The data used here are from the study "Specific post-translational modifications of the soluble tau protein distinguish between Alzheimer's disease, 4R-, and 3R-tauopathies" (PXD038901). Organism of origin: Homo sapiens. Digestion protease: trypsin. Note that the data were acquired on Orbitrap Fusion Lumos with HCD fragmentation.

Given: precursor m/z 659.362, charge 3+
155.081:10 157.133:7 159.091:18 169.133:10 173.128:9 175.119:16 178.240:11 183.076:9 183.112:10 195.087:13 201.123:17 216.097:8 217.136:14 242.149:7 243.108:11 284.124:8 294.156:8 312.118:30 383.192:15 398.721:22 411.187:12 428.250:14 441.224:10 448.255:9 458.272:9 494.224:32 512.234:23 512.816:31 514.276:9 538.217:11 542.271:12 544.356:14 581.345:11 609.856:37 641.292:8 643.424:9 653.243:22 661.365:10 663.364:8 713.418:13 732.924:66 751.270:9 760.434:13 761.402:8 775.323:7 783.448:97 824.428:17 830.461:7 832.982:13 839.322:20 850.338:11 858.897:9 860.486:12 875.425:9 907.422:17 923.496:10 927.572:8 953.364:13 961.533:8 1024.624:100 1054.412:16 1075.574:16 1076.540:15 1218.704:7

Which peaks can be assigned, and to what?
{"155.08": "a2", "173.13": "int. VT-CO", "175.12": "y1", "183.08": "b2", "183.11": "int. VT-H2O", "195.09": "int. GH", "201.12": "int. VT", "284.12": "a3", "294.16": "int. VGH", "312.12": "b3", "383.19": "a4", "411.19": "b4", "441.22": "int. FVGH", "494.22": "b5-H2O", "512.23": "b5", "512.82": "y9(2+)", "544.36": "y4", "581.35": "y10(2+)", "609.86": "y11(2+)", "641.29": "b6-H2O", "643.42": "y5", "732.92": "y13(2+)", "783.45": "y14(2+)", "832.98": "y15(2+)", "927.57": "y8", "1024.62": "y9", "1218.70": "y11"}

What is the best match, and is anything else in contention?
[-17.0265]-QAEVTFVGHPGNLVIKQR - 0.99
Looks chimeric with: YPIEHGIITNWDDM[+15.9949]EK, 3+, precursor 659.64. Ions: y4 538.22, y5 653.24, y6 839.32, b8 923.50, y7 953.36, y8 1054.41